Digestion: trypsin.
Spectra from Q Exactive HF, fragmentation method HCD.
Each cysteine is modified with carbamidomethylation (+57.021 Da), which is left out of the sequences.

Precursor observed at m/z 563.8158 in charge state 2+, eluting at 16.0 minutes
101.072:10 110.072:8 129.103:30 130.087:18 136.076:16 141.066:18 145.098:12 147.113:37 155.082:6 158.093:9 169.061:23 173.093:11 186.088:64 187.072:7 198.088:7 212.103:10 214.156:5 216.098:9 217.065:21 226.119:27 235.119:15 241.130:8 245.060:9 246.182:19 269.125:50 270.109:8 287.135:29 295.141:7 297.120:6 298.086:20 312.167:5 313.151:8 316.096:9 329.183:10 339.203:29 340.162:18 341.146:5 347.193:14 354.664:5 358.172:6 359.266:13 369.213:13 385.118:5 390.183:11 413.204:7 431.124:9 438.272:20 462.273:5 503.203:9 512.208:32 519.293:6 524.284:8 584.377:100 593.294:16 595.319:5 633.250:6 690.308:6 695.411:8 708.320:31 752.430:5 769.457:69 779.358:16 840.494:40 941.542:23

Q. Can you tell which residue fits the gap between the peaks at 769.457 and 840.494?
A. The step is 71.037; alanine (A) has residue mass 71.037 and matches it.

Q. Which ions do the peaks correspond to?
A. 101.07 (Q immonium); 129.10 (y1-H2O); 130.09 (y1-NH3); 145.10 (internal TA-CO); 147.11 (y1); 155.08 (internal TA-H2O); 158.09 (a2); 169.06 (b2-NH3); 173.09 (internal TA); 186.09 (b2); 198.09 (internal NT-H2O); 216.10 (internal NT); 226.12 (internal QP); 246.18 (y2); 269.13 (b3-H2O); 270.11 (b3-NH3); 287.14 (b3); 339.20 (internal PQI); 340.16 (b4-H2O); 341.15 (b4-NH3); 358.17 (b4); 359.27 (y3); 438.27 (internal PQIV); 462.27 (y9-H2O++); 519.29 (y10-H2O++); 584.38 (y5); 695.41 (y6-NH3); 752.43 (y7-NH3); 769.46 (y7); 840.49 (y8); 941.54 (y9)

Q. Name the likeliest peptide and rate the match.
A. ANTAGQPQIVK
Est. probability: 99%

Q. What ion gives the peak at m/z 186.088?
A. The peak at m/z 186.088 comes from b2, that is, the first 2 residues (AN), charge 1+.

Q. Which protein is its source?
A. Apolipophorins-like (LOC116289154, A0A6P8H676, Actinia tenebrosa), residues 2457 to 2467.

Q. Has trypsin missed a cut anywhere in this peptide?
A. The peptide contains none.

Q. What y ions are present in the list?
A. y1, y2, y3, y5, y7, y8 and y9.